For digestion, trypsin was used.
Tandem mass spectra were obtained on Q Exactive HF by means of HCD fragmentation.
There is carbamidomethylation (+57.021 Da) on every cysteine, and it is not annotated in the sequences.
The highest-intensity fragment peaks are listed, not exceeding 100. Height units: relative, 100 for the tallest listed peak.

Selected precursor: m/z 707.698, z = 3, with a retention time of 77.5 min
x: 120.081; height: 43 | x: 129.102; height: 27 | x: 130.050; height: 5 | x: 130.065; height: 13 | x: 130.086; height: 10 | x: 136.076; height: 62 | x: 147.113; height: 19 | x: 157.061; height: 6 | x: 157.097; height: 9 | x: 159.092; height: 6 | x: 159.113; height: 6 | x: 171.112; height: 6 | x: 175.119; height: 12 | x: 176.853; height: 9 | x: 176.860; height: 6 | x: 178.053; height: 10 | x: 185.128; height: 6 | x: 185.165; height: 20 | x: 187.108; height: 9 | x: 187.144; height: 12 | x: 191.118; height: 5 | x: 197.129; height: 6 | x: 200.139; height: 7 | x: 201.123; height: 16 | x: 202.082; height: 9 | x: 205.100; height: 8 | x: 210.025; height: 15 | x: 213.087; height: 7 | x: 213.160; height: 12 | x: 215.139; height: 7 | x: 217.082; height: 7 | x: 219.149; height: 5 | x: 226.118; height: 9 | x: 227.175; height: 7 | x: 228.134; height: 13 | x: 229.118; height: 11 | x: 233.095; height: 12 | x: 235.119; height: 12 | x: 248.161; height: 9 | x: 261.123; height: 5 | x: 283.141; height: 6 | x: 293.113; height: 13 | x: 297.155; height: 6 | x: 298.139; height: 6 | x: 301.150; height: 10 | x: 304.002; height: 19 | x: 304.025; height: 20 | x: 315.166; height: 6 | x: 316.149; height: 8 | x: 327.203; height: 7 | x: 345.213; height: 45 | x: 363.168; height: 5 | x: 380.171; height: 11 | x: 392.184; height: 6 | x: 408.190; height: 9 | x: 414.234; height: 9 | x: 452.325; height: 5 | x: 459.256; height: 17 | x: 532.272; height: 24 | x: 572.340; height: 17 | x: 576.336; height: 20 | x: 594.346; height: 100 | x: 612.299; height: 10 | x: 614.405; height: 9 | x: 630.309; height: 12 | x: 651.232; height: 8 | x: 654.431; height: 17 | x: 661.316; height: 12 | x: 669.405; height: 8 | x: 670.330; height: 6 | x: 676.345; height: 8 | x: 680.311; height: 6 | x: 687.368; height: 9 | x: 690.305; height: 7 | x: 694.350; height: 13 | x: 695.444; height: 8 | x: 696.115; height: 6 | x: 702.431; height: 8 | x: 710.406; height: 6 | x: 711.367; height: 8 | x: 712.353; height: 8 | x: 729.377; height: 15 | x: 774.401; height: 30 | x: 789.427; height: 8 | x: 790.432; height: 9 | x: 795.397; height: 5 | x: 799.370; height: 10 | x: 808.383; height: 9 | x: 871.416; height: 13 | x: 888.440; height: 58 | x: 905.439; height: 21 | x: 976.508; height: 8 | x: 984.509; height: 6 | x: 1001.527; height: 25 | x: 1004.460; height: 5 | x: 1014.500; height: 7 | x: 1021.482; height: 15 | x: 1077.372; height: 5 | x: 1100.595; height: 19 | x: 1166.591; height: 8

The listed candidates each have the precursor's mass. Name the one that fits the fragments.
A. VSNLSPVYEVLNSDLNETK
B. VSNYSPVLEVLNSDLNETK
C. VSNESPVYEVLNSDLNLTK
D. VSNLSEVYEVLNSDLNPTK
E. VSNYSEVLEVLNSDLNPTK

Which one? D, VSNLSEVYEVLNSDLNPTK. b and y ions matched: 5 for A, 4 for B, 5 for C, 16 for D and 13 for E.

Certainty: very strong, 99%
Peak labels:
| m/z | ion |
|---|---|
| 147.113 | y1+ |
| 248.161 | y2+ |
| 345.213 | y3+ |
| 459.256 | y4+ |
| 572.340 | y5+ |
| 687.368 | y6+ |
| 774.401 | y7+ |
| 888.440 | y8+ |
| 1001.527 | y9+ |
| 1100.595 | y10+ |
| 187.108 | b2+ |
| 301.150 | b3+ |
| 414.234 | b4+ |
| 630.309 | b6+ |
| 729.377 | b7+ |
| 1021.482 | b9+ |
| 129.102 | y1-H2O+ |
| 130.086 | y1-NH3+ |
| 327.203 | y3-H2O+ |
| 871.416 | y8-NH3+ |
| 283.141 | b3-H2O+ |
| 612.299 | b6-H2O+ |
| 711.367 | b7-H2O+ |
| 712.353 | b7-NH3+ |
| 1004.460 | b9-NH3+ |
| 159.113 | a2+ |
| 297.155 | SNL-H2O internal |
| 298.139 | SEV-H2O internal |
| 315.166 | SNL internal |
| 316.149 | SEV internal |
| 392.184 | EVY internal |
| 136.076 | immonium Y |